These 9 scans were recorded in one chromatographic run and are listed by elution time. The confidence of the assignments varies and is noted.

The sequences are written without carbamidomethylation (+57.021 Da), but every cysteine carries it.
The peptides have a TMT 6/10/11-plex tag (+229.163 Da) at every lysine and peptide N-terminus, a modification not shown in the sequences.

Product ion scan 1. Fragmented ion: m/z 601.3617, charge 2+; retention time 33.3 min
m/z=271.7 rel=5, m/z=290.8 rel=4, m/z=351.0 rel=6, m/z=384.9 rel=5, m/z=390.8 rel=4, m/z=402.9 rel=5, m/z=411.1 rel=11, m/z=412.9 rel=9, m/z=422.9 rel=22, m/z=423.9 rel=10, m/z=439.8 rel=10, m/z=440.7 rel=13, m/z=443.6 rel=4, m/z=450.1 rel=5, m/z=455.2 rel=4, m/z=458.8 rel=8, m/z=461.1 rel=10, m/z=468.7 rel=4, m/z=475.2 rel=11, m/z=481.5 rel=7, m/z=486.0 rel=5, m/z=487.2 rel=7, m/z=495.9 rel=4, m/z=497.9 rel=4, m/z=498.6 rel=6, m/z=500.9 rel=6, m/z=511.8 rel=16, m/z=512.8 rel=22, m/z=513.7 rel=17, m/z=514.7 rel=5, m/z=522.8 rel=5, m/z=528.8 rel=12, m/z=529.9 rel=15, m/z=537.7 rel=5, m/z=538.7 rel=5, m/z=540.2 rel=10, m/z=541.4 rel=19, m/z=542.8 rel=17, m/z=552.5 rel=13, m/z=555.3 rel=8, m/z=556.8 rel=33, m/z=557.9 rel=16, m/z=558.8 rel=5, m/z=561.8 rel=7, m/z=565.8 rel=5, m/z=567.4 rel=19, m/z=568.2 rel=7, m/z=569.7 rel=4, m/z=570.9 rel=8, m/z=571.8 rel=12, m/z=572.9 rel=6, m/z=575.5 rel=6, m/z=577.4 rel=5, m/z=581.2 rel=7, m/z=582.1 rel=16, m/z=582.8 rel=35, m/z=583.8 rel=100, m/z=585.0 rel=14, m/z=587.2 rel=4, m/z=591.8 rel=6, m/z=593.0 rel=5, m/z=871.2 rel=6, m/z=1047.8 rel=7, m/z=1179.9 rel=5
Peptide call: no peptide assigned

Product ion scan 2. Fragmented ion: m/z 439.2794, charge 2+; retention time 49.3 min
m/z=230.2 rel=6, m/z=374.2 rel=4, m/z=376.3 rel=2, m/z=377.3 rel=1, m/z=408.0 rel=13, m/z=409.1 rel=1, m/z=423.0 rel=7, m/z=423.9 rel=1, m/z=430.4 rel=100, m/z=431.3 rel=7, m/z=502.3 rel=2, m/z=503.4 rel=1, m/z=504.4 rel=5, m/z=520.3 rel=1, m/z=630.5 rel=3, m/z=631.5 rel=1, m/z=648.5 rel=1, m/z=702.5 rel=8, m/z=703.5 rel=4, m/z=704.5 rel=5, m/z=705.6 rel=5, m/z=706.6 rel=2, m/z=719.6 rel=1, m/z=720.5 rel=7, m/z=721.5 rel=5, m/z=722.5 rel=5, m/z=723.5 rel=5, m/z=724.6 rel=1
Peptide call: no confident match

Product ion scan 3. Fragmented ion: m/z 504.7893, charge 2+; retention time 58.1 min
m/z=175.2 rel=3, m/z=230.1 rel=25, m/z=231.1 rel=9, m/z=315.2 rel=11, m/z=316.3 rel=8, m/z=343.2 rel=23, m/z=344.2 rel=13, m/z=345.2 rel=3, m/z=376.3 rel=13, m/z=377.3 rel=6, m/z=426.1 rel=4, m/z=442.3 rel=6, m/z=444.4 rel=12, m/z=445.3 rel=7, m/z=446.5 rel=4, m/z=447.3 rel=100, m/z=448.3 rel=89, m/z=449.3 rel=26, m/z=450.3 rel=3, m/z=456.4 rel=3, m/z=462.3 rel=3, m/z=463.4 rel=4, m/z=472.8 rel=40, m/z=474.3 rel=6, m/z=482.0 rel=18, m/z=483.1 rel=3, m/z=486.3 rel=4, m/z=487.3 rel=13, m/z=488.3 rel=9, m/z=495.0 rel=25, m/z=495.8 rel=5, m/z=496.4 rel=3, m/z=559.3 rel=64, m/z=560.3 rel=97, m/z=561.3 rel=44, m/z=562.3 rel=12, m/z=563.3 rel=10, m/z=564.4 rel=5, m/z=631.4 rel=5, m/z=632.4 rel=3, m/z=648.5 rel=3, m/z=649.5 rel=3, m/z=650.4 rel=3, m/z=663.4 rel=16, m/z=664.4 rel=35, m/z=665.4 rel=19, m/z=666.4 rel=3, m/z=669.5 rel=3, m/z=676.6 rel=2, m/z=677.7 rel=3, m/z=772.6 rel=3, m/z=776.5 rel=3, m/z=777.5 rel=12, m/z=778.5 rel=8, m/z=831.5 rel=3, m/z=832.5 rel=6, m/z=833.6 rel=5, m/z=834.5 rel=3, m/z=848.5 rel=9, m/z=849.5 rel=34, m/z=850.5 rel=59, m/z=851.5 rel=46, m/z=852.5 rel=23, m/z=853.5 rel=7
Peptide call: M[Oxidation]ASLVSR
Confidence in the match: 0.65
Peak identities:
m/z=175.2 rel=3 ann=y1, m/z=230.1 rel=25 ann=?, m/z=231.1 rel=9 ann=?, m/z=315.2 rel=11 ann=?, m/z=316.3 rel=8 ann=?, m/z=343.2 rel=23 ann=y3-H2O, m/z=344.2 rel=13 ann=?, m/z=345.2 rel=3 ann=?, m/z=376.3 rel=13 ann=?, m/z=377.3 rel=6 ann=?, m/z=426.1 rel=4 ann=?, m/z=442.3 rel=6 ann=?, m/z=444.4 rel=12 ann=?, m/z=445.3 rel=7 ann=?, m/z=446.5 rel=4 ann=?, m/z=447.3 rel=100 ann=?, m/z=448.3 rel=89 ann=?, m/z=449.3 rel=26 ann=?, m/z=450.3 rel=3 ann=?, m/z=456.4 rel=3 ann=y4-H2O, m/z=462.3 rel=3 ann=?, m/z=463.4 rel=4 ann=?, m/z=472.8 rel=40 ann=?, m/z=474.3 rel=6 ann=y4, m/z=482.0 rel=18 ann=?, m/z=483.1 rel=3 ann=?, m/z=486.3 rel=4 ann=?, m/z=487.3 rel=13 ann=?, m/z=488.3 rel=9 ann=?, m/z=495.0 rel=25 ann=?, m/z=495.8 rel=5 ann=?, m/z=496.4 rel=3 ann=?, m/z=559.3 rel=64 ann=?, m/z=560.3 rel=97 ann=?, m/z=561.3 rel=44 ann=y5, m/z=562.3 rel=12 ann=y5 isotope, m/z=563.3 rel=10 ann=?, m/z=564.4 rel=5 ann=?, m/z=631.4 rel=5 ann=?, m/z=632.4 rel=3 ann=?, m/z=648.5 rel=3 ann=b4, m/z=649.5 rel=3 ann=?, m/z=650.4 rel=3 ann=?, m/z=663.4 rel=16 ann=?, m/z=664.4 rel=35 ann=?, m/z=665.4 rel=19 ann=?, m/z=666.4 rel=3 ann=?, m/z=669.5 rel=3 ann=?, m/z=676.6 rel=2 ann=?, m/z=677.7 rel=3 ann=?, m/z=772.6 rel=3 ann=?, m/z=776.5 rel=3 ann=?, m/z=777.5 rel=12 ann=?, m/z=778.5 rel=8 ann=?, m/z=831.5 rel=3 ann=?, m/z=832.5 rel=6 ann=?, m/z=833.6 rel=5 ann=?, m/z=834.5 rel=3 ann=?, m/z=848.5 rel=9 ann=?, m/z=849.5 rel=34 ann=?, m/z=850.5 rel=59 ann=?, m/z=851.5 rel=46 ann=?, m/z=852.5 rel=23 ann=?, m/z=853.5 rel=7 ann=?

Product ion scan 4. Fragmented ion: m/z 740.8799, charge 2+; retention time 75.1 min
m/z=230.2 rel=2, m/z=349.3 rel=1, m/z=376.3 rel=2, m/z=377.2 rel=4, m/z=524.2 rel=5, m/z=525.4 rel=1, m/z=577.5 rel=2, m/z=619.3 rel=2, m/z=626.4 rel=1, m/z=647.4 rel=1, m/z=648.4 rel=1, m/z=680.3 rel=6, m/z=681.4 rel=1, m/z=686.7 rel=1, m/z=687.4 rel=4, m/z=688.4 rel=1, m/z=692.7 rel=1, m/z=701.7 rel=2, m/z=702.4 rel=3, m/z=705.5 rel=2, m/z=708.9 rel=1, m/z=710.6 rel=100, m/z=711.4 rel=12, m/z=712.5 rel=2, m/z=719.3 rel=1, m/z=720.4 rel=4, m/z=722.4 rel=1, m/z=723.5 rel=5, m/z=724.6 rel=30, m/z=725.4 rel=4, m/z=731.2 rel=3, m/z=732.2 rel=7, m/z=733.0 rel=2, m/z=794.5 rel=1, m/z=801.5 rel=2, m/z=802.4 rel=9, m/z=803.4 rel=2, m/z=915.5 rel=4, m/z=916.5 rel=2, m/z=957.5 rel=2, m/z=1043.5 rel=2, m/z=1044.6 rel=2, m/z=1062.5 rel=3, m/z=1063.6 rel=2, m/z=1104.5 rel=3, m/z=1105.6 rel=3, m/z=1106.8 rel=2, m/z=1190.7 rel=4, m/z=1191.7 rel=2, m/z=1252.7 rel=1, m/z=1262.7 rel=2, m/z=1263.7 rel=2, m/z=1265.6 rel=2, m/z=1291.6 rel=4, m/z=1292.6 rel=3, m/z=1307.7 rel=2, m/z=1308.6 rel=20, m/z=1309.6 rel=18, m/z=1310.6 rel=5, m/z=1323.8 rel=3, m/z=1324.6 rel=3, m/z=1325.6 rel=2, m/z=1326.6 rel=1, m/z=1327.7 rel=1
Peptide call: unknown

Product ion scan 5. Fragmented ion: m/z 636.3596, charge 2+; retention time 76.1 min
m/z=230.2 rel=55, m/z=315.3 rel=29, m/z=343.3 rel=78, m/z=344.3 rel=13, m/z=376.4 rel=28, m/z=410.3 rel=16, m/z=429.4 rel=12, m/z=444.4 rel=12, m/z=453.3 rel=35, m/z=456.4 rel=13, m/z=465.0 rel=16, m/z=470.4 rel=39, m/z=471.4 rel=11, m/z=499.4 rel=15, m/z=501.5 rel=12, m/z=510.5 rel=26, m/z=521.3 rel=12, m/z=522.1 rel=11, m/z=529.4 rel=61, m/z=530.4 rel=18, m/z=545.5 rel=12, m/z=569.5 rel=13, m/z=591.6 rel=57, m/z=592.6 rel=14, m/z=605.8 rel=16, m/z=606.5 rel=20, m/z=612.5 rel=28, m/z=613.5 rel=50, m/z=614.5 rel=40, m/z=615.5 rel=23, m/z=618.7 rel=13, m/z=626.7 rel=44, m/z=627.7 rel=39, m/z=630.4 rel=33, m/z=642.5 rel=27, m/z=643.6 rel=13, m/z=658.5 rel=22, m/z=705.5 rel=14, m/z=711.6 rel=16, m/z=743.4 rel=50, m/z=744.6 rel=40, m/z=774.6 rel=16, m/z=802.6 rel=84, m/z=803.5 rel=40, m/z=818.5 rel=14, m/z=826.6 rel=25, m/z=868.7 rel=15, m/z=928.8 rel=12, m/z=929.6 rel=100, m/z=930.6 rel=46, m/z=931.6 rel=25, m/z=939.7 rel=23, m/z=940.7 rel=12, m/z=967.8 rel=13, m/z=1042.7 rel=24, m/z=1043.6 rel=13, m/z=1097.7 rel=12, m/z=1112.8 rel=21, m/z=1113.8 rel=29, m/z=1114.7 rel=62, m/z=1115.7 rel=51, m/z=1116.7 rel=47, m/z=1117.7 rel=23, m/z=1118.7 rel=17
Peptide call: LWICPPTR
Confidence in the match: 0.70
Peak identities:
m/z=230.2 rel=55 ann=?, m/z=315.3 rel=29 ann=a1, m/z=343.3 rel=78 ann=b1, m/z=344.3 rel=13 ann=?, m/z=376.4 rel=28 ann=?, m/z=410.3 rel=16 ann=?, m/z=429.4 rel=12 ann=?, m/z=444.4 rel=12 ann=?, m/z=453.3 rel=35 ann=?, m/z=456.4 rel=13 ann=?, m/z=465.0 rel=16 ann=?, m/z=470.4 rel=39 ann=y4, m/z=471.4 rel=11 ann=y4 isotope, m/z=499.4 rel=15 ann=?, m/z=501.5 rel=12 ann=a2, m/z=510.5 rel=26 ann=?, m/z=521.3 rel=12 ann=?, m/z=522.1 rel=11 ann=?, m/z=529.4 rel=61 ann=b2, m/z=530.4 rel=18 ann=b2 isotope, m/z=545.5 rel=12 ann=?, m/z=569.5 rel=13 ann=?, m/z=591.6 rel=57 ann=?, m/z=592.6 rel=14 ann=?, m/z=605.8 rel=16 ann=?, m/z=606.5 rel=20 ann=?, m/z=612.5 rel=28 ann=?, m/z=613.5 rel=50 ann=?, m/z=614.5 rel=40 ann=?, m/z=615.5 rel=23 ann=?, m/z=618.7 rel=13 ann=?, m/z=626.7 rel=44 ann=?, m/z=627.7 rel=39 ann=?, m/z=630.4 rel=33 ann=y5, m/z=642.5 rel=27 ann=b3, m/z=643.6 rel=13 ann=b3 isotope, m/z=658.5 rel=22 ann=?, m/z=705.5 rel=14 ann=?, m/z=711.6 rel=16 ann=?, m/z=743.4 rel=50 ann=y6, m/z=744.6 rel=40 ann=?, m/z=774.6 rel=16 ann=a4, m/z=802.6 rel=84 ann=b4, m/z=803.5 rel=40 ann=b4 isotope, m/z=818.5 rel=14 ann=?, m/z=826.6 rel=25 ann=?, m/z=868.7 rel=15 ann=?, m/z=928.8 rel=12 ann=?, m/z=929.6 rel=100 ann=y7, m/z=930.6 rel=46 ann=y7 isotope, m/z=931.6 rel=25 ann=?, m/z=939.7 rel=23 ann=?, m/z=940.7 rel=12 ann=?, m/z=967.8 rel=13 ann=?, m/z=1042.7 rel=24 ann=?, m/z=1043.6 rel=13 ann=?, m/z=1097.7 rel=12 ann=b7, m/z=1112.8 rel=21 ann=?, m/z=1113.8 rel=29 ann=?, m/z=1114.7 rel=62 ann=?, m/z=1115.7 rel=51 ann=?, m/z=1116.7 rel=47 ann=?, m/z=1117.7 rel=23 ann=?, m/z=1118.7 rel=17 ann=?

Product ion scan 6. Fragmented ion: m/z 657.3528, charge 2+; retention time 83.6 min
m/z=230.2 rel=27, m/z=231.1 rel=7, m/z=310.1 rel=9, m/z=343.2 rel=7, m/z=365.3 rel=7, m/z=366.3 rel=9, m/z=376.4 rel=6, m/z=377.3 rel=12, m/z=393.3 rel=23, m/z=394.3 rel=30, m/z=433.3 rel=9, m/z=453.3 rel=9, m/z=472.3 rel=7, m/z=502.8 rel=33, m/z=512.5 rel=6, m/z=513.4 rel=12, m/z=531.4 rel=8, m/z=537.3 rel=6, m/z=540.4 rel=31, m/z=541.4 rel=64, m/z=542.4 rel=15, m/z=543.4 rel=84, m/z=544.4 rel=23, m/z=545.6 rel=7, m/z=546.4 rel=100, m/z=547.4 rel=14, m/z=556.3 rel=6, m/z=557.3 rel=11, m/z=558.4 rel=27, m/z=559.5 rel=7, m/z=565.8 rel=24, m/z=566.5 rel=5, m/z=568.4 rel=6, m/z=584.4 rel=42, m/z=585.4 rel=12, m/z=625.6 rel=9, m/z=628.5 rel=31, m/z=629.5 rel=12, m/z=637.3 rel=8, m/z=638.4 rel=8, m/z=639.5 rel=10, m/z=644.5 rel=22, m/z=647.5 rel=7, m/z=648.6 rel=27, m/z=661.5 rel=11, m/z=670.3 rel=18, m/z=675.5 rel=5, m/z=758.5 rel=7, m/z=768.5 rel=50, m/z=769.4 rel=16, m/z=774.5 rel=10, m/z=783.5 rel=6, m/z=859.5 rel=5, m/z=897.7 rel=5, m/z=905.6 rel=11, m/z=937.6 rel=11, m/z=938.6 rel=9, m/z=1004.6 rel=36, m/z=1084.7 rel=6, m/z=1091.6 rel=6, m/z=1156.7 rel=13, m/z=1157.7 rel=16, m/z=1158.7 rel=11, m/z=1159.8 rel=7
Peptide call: no peptide assigned

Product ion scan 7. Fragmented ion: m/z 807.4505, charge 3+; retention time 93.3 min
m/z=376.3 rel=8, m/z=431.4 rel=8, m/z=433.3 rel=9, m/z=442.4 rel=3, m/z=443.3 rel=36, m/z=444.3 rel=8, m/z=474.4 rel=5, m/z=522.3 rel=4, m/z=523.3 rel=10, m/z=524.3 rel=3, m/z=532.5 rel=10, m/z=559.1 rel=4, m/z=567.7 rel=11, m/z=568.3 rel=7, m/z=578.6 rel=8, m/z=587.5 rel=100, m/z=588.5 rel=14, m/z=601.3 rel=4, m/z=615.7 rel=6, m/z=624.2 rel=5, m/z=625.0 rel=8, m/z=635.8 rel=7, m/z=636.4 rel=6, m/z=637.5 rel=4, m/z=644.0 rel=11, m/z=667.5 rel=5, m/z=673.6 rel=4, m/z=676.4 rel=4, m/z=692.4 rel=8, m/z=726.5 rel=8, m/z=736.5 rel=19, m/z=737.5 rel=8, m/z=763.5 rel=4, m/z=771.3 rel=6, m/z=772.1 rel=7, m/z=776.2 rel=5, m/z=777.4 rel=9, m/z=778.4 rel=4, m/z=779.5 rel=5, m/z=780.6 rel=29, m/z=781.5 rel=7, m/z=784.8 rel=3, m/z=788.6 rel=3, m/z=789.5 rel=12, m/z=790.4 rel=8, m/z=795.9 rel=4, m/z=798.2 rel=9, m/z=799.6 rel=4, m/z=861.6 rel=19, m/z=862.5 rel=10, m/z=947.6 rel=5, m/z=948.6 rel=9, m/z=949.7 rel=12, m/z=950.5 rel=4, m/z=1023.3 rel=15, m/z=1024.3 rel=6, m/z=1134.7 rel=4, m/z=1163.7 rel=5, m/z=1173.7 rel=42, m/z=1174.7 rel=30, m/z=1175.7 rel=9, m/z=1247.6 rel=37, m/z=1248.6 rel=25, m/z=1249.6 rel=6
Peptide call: unidentified

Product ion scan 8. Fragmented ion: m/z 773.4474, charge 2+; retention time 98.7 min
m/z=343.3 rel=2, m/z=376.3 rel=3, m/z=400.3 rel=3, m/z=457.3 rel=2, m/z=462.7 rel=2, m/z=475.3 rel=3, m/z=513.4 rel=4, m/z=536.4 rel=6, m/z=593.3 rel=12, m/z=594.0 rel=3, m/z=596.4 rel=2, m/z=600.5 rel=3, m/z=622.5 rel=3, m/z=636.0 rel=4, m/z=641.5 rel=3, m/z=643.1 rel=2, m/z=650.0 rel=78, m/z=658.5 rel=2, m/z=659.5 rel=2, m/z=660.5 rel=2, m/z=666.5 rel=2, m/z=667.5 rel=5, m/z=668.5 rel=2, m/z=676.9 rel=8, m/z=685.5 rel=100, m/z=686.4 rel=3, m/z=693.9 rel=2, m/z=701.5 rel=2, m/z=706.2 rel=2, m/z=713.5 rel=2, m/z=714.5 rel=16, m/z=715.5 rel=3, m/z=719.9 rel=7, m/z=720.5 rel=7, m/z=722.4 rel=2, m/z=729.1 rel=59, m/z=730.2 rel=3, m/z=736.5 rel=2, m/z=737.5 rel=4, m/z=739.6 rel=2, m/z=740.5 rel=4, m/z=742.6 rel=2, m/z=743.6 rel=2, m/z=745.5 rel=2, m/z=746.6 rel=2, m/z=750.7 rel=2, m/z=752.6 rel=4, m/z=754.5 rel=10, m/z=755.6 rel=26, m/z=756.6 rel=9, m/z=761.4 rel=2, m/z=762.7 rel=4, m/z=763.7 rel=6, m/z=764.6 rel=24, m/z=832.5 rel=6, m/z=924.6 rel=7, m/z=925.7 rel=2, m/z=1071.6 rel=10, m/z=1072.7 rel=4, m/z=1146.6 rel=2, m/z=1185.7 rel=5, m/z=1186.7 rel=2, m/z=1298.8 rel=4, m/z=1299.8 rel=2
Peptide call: none found

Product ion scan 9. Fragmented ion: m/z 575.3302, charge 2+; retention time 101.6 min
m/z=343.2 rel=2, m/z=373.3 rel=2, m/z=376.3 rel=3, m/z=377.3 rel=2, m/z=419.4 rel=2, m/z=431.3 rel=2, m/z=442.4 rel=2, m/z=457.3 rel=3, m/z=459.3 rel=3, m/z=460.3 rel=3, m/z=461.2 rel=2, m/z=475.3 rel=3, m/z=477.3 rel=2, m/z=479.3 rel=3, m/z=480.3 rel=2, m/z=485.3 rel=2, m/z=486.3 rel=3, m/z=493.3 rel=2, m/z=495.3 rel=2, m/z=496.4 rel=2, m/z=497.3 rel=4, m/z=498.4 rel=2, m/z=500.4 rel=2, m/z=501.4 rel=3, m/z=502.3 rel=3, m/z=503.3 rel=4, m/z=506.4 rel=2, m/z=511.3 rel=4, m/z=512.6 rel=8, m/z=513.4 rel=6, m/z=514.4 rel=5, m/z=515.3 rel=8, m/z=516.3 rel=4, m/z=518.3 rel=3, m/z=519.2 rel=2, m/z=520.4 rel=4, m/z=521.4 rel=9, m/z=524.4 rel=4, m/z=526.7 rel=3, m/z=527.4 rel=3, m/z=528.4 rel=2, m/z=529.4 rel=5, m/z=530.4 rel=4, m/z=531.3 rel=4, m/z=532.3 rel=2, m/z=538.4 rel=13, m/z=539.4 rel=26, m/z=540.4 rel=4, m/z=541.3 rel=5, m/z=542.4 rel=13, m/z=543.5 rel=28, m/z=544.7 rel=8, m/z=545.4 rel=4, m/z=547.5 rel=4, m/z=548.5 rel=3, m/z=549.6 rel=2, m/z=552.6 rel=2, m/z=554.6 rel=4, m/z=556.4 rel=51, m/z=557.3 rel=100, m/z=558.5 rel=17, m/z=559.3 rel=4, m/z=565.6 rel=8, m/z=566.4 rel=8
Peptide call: no peptide assigned

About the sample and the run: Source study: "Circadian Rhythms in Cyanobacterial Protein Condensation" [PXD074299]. Biological source: Synechococcus elongatus PCC 7942 = FACHB-805. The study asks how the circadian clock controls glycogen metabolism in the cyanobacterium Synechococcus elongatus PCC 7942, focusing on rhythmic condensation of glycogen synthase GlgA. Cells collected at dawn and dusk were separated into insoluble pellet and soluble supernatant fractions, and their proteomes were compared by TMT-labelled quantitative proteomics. Recorded for this sample: strain: PCC 7942; time: dusk; extract: insoluble pellet fraction. Proteins were proteolysed with trypsin. Spectra from Orbitrap Fusion Lumos, fragmentation method CID. Fragments were measured at unit resolution, so match them within 0.5 m/z.